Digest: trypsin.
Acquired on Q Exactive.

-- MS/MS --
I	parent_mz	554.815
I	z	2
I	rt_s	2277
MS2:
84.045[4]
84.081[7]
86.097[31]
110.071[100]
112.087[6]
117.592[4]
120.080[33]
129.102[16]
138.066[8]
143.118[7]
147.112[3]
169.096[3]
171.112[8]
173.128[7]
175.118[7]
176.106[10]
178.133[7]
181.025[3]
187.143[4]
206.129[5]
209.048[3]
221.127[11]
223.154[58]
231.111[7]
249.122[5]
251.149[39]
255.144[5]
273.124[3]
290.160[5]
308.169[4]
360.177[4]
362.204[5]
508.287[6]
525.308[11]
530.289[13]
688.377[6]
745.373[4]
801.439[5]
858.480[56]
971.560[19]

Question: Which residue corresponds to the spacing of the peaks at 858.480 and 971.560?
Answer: The gap comes to 113.080. The residue that fits is leucine or isoleucine (L/I), residue mass 113.084.

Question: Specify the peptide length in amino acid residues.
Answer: Length: 10 residues.

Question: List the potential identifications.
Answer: HLGLYPVGPR
Match confidence: 99%

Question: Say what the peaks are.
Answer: 86.097 (L/I immonium), 110.071 (H immonium), 112.087 (R-NH3 immonium), 143.118 (int(LG-CO)), 171.112 (int(LG)), 175.118 (y1), 223.154 (a2), 251.149 (b2), 255.144 (y2-NH3), 290.160 (b3-H2O), 308.169 (b3), 508.287 (y5-NH3), 525.308 (y5), 688.377 (y6), 858.480 (y8), 971.560 (y9)

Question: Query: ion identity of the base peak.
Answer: The m/z 110.071 peak is H immonium, meaning the immonium ion of histidine.

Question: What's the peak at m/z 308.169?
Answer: m/z: 308.169 | Ion: b3 | Description: the first 3 residues (HLG), charge 1+

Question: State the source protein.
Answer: GspL periplasmic domain-containing protein (NITMOv2_2113, A0A0K2GC50), residues 299 to 308.